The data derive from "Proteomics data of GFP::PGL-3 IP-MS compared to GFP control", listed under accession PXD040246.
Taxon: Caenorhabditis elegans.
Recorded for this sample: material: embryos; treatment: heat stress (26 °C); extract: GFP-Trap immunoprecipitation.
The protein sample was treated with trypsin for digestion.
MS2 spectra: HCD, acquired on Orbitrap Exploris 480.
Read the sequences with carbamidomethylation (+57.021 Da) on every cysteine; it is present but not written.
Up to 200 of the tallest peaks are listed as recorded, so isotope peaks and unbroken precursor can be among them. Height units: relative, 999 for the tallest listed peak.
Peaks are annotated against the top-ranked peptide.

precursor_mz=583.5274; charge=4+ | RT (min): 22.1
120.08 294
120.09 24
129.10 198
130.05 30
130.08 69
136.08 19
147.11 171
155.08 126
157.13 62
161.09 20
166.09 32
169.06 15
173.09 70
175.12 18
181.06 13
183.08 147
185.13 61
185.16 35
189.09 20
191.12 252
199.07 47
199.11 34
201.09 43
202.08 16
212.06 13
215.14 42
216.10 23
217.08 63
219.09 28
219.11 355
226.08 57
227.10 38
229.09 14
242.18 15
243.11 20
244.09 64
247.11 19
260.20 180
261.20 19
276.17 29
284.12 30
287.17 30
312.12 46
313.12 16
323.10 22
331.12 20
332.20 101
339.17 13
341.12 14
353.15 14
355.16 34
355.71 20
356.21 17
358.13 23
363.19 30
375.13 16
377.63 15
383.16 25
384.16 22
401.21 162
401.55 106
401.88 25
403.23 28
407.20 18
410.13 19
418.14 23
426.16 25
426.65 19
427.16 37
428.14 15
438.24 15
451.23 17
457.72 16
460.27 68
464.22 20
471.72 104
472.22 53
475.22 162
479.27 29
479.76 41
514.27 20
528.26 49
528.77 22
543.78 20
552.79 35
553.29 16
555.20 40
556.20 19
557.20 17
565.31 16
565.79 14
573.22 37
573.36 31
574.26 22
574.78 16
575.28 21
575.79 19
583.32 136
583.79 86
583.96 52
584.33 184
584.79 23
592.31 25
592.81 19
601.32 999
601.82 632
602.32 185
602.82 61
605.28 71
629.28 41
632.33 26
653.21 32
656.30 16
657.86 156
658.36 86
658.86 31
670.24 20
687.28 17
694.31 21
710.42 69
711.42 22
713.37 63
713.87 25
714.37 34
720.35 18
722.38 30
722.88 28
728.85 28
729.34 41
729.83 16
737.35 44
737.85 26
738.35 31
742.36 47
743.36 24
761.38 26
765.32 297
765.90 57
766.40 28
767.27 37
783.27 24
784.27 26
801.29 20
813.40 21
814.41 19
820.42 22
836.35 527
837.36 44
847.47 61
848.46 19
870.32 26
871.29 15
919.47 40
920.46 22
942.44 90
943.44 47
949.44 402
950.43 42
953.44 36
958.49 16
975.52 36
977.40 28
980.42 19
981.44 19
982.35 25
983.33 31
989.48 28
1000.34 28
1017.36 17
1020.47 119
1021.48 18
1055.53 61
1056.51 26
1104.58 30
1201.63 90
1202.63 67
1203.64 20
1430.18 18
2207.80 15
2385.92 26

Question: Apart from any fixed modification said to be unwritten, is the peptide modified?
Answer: No, nothing to report.

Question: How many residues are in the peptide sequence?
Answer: 20 residues in total.

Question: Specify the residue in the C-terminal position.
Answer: Lysine (K)

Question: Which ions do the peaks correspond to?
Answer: 147.11: y1, 260.20: y2, 460.27: y4, 573.36: y5, 710.42: y6, 355.71: y6^2, 847.47: y7, 975.52: y8, 1104.58: y9, 552.79: y9^2, 1201.63: y10, 601.32: y10^2, 401.21: y10^3, 657.86: y11^2, 722.38: y12^2, 765.90: y13^2, 201.09: b2, 573.22: b5, 801.29: b7, 1017.36: b9, 129.10: y1-18, 130.08: y1-17, 242.18: y2-18, 479.27: y8-18^2, 479.76: y8-17^2, 543.78: y9-18^2, 592.31: y10-18^2, 713.37: y12-18^2, 183.08: b2-18, 312.12: b3-18, 426.16: b4-18, 555.20: b5-18, 670.24: b6-17, 784.27: b7-17, 870.32: b8-18, 1000.34: b9-17, 173.09: a2, 313.12: int(NSE-18), 331.12: int(NSE), 355.16: int(PEQ), 358.13: int(NEN), 451.23: int(HIAE), 629.28: int(PEQHH), 742.36: int(PEQHHI), 356.21: y6^2 13C, 401.55: y10^3 13C, 401.88: y10^3 13C2, 553.29: y9^2 13C, 556.20: b5-18 13C, 592.81: y10-18^2 13C, 601.82: y10^2 13C, 602.32: y10^2 13C2, 602.82: y10^2 13C3, 658.36: y11^2 13C, 658.86: y11^2 13C2, 711.42: y6 13C, 713.87: y12-18^2 13C, 714.37: y12-18^2 13C2, 722.88: y12^2 13C, 743.36: int(PEQHHI) 13C, 766.40: y13^2 13C, 1202.63: y10 13C, 1203.64: y10 13C2

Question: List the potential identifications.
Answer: EAENENNSEIPEQHHIAEIK
Chance of being right: 99%